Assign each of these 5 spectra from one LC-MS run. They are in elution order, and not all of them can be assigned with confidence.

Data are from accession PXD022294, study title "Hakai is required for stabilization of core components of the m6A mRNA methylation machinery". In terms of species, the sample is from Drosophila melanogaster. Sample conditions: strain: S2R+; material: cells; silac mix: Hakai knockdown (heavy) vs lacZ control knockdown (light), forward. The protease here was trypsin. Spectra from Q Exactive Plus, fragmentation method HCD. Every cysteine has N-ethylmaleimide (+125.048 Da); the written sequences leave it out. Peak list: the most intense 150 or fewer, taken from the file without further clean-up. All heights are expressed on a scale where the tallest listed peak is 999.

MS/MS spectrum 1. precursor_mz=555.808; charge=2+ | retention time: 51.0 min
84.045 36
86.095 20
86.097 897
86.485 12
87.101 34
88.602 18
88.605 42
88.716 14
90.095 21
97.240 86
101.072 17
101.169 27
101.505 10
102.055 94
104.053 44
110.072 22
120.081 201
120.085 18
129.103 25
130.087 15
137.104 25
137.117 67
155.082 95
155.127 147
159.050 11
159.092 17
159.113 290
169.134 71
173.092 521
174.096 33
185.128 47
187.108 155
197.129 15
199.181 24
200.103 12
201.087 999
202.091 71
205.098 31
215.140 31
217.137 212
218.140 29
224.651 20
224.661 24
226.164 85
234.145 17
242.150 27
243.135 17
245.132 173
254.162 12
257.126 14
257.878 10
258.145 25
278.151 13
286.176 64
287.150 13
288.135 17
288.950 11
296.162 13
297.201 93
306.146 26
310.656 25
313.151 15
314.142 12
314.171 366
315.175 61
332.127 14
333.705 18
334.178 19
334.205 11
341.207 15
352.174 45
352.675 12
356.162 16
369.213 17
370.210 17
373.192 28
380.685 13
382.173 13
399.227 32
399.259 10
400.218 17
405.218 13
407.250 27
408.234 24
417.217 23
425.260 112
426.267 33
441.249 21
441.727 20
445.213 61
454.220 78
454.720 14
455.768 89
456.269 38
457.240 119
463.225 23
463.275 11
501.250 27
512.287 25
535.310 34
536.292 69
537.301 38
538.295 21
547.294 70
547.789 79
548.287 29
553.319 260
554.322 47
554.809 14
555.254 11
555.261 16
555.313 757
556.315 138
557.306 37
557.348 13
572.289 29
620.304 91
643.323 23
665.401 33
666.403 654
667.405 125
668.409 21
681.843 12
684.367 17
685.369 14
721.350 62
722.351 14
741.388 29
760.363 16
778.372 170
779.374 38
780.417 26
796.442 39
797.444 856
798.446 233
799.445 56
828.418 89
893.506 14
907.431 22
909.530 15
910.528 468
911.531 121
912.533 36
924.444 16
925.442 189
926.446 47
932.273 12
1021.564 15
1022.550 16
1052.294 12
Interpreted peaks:
155.127: y1 +K[Label:13C(6)15N(2)]
226.164: y2 +A
297.201: y3 +A
425.260: y4 +Q
553.319: y5 +Q
666.403: y6 +L
333.705: y6^2
797.444: y7 +M
399.227: y7^2
910.528: y8 +I
455.768: y8^2
201.087: b2 +AE
314.171: b3 +I
445.213: b4 +M
137.117: y1-18
407.250: y4-18
408.234: y4-17
536.292: y5-17
780.417: y7-17
893.506: y8-17
1021.564: y9-18
1022.550: y9-17
296.162: b3-18
173.092: a2
286.176: a3
417.217: a4
547.294: parent-17^2
200.103: QA internal
215.140: EI-28 internal
217.137: IM-28 internal
242.150: LQ internal
243.135: EI internal
245.132: IM internal
257.126: QQ internal
370.210: LQQ internal
373.192: MLQ internal
441.249: LQQA internal
501.250: MLQQ internal
84.045: immonium E-18
86.097: immonium L/I
101.072: immonium Q
102.055: immonium E
104.053: immonium M
87.101: immonium L/I isotope
174.096: a2 isotope
202.091: b2 isotope
218.140: IM-28 internal isotope
315.175: b3 isotope
334.205: y6^2 isotope
426.267: y4 isotope
456.269: y8^2 isotope
554.322: y5 isotope
667.405: y6 isotope
668.409: y6 2nd isotope
798.446: y7 isotope
799.445: y7 2nd isotope
911.531: y8 isotope
912.533: y8 2nd isotope
Rank 1: AEIMLQQAAK[Label:13C(6)15N(2)]
Estimated confidence: near certain
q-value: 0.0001

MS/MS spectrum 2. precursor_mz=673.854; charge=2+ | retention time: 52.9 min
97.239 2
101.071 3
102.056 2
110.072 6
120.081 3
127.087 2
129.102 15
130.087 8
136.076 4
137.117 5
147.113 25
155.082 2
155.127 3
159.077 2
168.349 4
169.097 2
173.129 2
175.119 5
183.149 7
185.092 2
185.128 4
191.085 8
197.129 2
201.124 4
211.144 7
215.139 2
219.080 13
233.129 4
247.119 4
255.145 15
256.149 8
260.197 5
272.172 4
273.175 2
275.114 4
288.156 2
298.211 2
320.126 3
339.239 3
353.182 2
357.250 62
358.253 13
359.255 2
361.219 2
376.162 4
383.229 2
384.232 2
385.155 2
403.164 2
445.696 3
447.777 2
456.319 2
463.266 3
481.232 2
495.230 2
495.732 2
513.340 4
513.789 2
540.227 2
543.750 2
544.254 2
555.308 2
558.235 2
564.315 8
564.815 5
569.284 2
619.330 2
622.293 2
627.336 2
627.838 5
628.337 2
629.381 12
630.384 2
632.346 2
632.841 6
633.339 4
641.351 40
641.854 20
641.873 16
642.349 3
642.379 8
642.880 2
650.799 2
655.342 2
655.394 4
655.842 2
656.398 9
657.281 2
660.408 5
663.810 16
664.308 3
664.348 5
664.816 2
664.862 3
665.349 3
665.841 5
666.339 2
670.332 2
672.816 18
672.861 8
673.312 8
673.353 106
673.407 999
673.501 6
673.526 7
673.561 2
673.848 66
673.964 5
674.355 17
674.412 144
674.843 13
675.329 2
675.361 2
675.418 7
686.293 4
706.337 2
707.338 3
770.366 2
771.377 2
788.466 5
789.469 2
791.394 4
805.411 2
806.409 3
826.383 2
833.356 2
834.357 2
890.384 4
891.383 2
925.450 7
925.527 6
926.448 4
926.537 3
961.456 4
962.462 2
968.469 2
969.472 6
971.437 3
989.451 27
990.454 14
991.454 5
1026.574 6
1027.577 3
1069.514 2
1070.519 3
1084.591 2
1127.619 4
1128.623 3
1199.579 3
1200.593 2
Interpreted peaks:
147.113: y1 +K
260.197: y2 +L
357.250: y3 +P
456.319: y4 +V
513.340: y5 +G
660.408: y6 +F
788.466: y7 +Q
925.527: y8 +H
463.266: y8^2
1026.574: y9 +T
513.789: y9^2
1127.619: y10 +T
564.315: y10^2
219.080: b2 +M[Oxidation]A
320.126: b3 +T
558.235: b5 +TH
686.293: b6 +Q
833.356: b7 +F
890.384: b8 +G
445.696: b8^2
989.451: b9 +V
495.230: b9^2
543.750: b10^2 +P
1199.579: b11 +L
129.102: y1-18
130.087: y1-17
339.239: y3-18
555.308: y10-18^2
155.082: b2-64
403.164: b4-18
540.227: b5-18
622.293: b6-64
826.383: b8-64
925.450: b9-64
971.437: b9-18
191.085: a2
961.456: a9
641.351: parent-64^2
664.348: parent-18^2
673.353: parent^2
183.149: PL-28 internal
197.129: VP internal
211.144: PL internal
101.071: immonium Q
110.072: immonium H
120.081: immonium F
358.253: y3 isotope
359.255: y3 2nd isotope
495.732: b9^2 isotope
544.254: b10^2 isotope
564.815: y10^2 isotope
641.854: parent-64^2 isotope
789.469: y7 isotope
834.357: b7 isotope
891.383: b8 isotope
926.448: b9-64 isotope
926.537: y8 isotope
962.462: a9 isotope
990.454: b9 isotope
991.454: b9 2nd isotope
1027.577: y9 isotope
1128.623: y10 isotope
Rank 1: M[Oxidation]ATTHQFGVPLK isolated at M+1
Estimated confidence: near certain
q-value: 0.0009

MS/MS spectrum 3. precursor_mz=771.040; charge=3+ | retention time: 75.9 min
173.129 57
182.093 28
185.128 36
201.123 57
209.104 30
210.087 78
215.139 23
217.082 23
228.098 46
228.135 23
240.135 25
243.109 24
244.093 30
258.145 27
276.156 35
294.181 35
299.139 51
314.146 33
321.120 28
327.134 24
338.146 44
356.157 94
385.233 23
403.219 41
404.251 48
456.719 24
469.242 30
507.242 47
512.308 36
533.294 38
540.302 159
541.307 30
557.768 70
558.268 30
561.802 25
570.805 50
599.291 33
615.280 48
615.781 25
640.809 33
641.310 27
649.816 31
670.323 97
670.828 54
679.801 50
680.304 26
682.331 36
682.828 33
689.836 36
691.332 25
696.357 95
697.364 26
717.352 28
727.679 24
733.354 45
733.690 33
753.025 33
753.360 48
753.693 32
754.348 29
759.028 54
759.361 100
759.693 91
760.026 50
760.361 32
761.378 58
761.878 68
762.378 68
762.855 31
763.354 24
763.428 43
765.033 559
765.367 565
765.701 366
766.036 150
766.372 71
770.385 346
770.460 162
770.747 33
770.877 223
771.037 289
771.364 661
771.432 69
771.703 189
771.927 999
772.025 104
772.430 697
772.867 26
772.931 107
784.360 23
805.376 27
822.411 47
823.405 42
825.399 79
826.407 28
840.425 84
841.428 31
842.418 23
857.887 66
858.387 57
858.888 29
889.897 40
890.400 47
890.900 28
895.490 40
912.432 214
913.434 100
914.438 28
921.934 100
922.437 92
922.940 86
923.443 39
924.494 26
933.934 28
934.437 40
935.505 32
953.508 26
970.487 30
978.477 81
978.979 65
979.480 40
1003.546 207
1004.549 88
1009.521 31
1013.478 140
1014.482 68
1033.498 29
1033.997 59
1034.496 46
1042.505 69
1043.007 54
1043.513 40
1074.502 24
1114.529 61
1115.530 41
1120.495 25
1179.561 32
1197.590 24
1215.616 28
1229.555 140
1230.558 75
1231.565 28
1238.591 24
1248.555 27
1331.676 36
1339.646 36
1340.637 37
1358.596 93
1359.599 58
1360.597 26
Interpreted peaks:
276.156: y2 +EK
404.251: y3 +K
533.294: y4 +E
696.357: y5 +Y
825.399: y6 +E
912.432: y7 +S
456.719: y7^2
1013.478: y8 +T
507.242: y8^2
1114.529: y9 +T
557.768: y9^2
1229.555: y10 +D
615.280: y10^2
1358.596: y11 +E
679.801: y11^2
857.887: y14^2 +DQI
921.934: y15^2 +K
978.477: y16^2 +I
1042.505: y17^2 +Q
733.354: y18^3 +N
228.098: b2 +[Acetyl]-AN
356.157: b3 +Q
469.242: b4 +I
840.425: b7 +KDQ
953.508: b8 +I
599.291: b10^2 +ED
649.816: b11^2 +T
258.145: y2-18
1033.498: y17-18^2
1033.997: y17-17^2
210.087: b2-18
338.146: b3-18
822.411: b7-18
1179.561: b10-18
640.809: b11-18^2
691.332: b12-18^2
765.033: parent-18^3
771.037: parent^3
217.082: DT internal
243.109: NQ internal
244.093: DQ internal
558.268: y9^2 isotope
615.781: y10^2 isotope
641.310: b11-18^2 isotope
680.304: y11^2 isotope
697.364: y5 isotope
733.690: y18^3 isotope
765.367: parent-18^3 isotope
765.701: parent-18^3 2nd isotope
766.036: parent-18^3 3rd isotope
826.407: y6 isotope
841.428: b7 isotope
858.387: y14^2 isotope
858.888: y14^2 2nd isotope
913.434: y7 isotope
914.438: y7 2nd isotope
922.437: y15^2 isotope
922.940: y15^2 2nd isotope
923.443: y15^2 3rd isotope
978.979: y16^2 isotope
979.480: y16^2 2nd isotope
1014.482: y8 isotope
1034.496: y17-17^2 isotope
1043.007: y17^2 isotope
1043.513: y17^2 2nd isotope
1115.530: y9 isotope
1230.558: y10 isotope
1231.565: y10 2nd isotope
1359.599: y11 isotope
1360.597: y11 2nd isotope
Rank 1: [Acetyl]-ANQIKDQIEDTTSEYEKEK
Estimated confidence: likely

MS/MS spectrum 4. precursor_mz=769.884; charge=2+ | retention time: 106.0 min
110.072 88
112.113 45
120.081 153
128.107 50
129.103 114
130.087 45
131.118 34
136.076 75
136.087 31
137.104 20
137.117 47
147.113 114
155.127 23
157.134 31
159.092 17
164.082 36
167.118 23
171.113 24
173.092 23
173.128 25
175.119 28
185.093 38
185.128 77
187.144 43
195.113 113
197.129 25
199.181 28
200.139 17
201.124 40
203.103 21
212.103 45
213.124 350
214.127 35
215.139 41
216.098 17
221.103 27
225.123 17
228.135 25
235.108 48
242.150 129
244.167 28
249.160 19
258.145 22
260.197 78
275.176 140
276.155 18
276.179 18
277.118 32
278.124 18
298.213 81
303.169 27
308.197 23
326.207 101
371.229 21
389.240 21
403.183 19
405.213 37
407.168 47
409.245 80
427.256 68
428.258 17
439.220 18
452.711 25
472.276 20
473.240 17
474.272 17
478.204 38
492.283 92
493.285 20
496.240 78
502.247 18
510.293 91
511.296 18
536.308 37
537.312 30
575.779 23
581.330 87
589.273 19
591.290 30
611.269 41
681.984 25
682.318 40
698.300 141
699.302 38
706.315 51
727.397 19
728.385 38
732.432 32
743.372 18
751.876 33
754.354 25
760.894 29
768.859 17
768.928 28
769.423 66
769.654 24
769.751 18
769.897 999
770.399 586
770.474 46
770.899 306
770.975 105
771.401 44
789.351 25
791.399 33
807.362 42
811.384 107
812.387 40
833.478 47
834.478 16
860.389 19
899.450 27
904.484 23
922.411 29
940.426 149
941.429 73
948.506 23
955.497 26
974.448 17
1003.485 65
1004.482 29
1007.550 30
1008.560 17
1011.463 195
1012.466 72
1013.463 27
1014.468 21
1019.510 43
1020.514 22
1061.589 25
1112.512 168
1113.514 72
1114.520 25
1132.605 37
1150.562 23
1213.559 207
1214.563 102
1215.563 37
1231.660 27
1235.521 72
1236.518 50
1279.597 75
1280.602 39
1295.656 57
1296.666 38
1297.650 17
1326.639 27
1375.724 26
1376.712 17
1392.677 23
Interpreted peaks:
147.113: y1 +K
276.155: y2 +E
439.220: y3 +Y
496.240: y4 +G
611.269: y5 +D
698.300: y6 +S
811.384: y7 +I
940.426: y8 +E
1011.463: y9 +A
1112.512: y10 +T
1213.559: y11 +T
1326.639: y12 +I
213.124: b2 +[Acetyl]-LG
326.207: b3 +I
427.256: b4 +T
728.385: b7 +TAE
129.103: y1-18
130.087: y1-17
258.145: y2-18
922.411: y8-18
195.113: b2-18
308.197: b3-18
409.245: b4-18
510.293: b5-18
581.330: b6-18
128.107: a1
185.128: a2
298.213: a3
171.113: GI internal
173.092: TA internal
173.128: IS-28 internal
185.093: TT-18 internal
187.144: IT-28 internal
197.129: IT-18 internal
201.124: IS internal
203.103: TT internal
215.139: IT internal
403.183: TTAE internal
136.076: immonium Y
214.127: b2 isotope
428.258: b4 isotope
511.296: b5-18 isotope
699.302: y6 isotope
812.387: y7 isotope
941.429: y8 isotope
1012.466: y9 isotope
1013.463: y9 2nd isotope
1014.468: y9 3rd isotope
1113.514: y10 isotope
1114.520: y10 2nd isotope
1214.563: y11 isotope
1215.563: y11 2nd isotope
Rank 1: [Acetyl]-LGITTAEISDGYEK
Estimated confidence: likely

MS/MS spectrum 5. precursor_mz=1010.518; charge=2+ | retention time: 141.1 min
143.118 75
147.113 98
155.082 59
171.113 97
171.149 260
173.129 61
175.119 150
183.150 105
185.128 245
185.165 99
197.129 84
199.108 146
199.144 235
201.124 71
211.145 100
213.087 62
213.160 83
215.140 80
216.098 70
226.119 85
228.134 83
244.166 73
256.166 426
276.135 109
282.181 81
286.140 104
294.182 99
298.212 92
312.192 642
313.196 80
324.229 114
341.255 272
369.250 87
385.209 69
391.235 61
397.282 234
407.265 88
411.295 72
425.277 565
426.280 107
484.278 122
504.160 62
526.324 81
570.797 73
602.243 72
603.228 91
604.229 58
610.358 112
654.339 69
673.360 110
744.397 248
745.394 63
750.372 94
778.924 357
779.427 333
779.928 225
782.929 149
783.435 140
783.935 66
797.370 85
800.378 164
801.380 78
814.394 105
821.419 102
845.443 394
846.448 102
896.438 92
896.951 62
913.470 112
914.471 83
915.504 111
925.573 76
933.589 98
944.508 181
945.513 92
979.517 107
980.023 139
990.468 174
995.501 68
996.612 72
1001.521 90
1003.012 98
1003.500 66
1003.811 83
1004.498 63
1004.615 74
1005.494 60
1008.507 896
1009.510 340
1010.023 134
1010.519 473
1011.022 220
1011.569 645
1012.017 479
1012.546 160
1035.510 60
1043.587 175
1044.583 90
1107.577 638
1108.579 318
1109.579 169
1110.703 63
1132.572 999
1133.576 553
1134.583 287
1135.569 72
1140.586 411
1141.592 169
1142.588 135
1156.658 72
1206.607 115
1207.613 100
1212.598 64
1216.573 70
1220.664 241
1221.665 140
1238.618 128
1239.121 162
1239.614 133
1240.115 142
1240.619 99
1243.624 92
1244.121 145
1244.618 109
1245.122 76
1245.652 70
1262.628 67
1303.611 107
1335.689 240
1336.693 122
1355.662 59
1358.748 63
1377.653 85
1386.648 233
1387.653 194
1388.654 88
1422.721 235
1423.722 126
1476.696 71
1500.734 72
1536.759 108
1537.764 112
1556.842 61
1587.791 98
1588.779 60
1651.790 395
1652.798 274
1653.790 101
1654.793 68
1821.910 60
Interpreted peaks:
185.128: y1 +R[Label:13C(6)15N(4)]
298.212: y2 +I
411.295: y3 +I
526.324: y4 +D
673.360: y5 +M[Oxidation]
744.397: y6 +A
845.443: y7 +T
1008.507: y8 +Y
1107.577: y9 +V
1220.664: y10 +I
1335.689: y11 +D
1422.721: y12 +S
1536.759: y13 +N
1651.790: y14 +D
1821.910: y16 +GI
199.144: b2 +VV
256.166: b3 +G
369.250: b4 +I
484.278: b5 +D
800.378: b8 +NSD
913.470: b9 +I
944.508: y8-64
1156.658: y10-64
1587.791: y14-64
896.438: b9-17
995.501: b10-17
1476.696: b14-18
171.149: a2
341.255: a4
1001.521: parent-18^2
1010.519: parent^2
286.140: GID internal
385.209: VGID internal
745.394: y6 isotope
801.380: b8 isotope
846.448: y7 isotope
914.471: b9 isotope
945.513: y8-64 isotope
1009.510: y8 isotope
1011.022: parent^2 isotope
1108.579: y9 isotope
1109.579: y9 2nd isotope
1221.665: y10 isotope
1336.693: y11 isotope
1423.722: y12 isotope
1537.764: y13 isotope
1652.798: y14 isotope
1653.790: y14 2nd isotope
1654.793: y14 3rd isotope
Rank 1: VVGIDNSDIVYTAM[Oxidation]DIIR[Label:13C(6)15N(4)]
Estimated confidence: near certain
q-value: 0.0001